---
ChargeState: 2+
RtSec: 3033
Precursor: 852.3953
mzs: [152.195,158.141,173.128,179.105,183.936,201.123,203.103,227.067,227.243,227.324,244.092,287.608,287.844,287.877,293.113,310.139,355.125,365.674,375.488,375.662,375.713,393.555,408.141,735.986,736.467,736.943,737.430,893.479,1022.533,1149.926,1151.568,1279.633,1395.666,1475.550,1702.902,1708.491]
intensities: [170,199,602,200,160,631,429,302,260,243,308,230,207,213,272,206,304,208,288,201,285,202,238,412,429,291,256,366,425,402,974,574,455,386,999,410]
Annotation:
m/z 310.139: y2 +QY
m/z 201.123: b2 +SL
m/z 893.479: b9
m/z 1022.533: b10 +E
m/z 1151.568: b11 +E
m/z 1279.633: b12 +Q
m/z 293.113: y2-NH3
m/z 408.141: y3-NH3
m/z 173.128: a2
Ranked matches:
1. SLLSGLHGQEEQDQY, probability 90%
Elemental formula: C72H110N20O28 | Mass error: -2.2 ppm | Bond coverage: 6 of 14 | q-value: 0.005 | Protein match: Beta-1,4-glucuronyltransferase 1 (B4GAT1, O43505) | Protein positions: 31-45 | Neutral mass: 1702.776 Da | Stretches of unproven order: S1-L2, L3-Q9, Q14-Y15

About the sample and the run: Organism: Homo sapiens. The peptides under study were measured in the absence of a protease digestion step.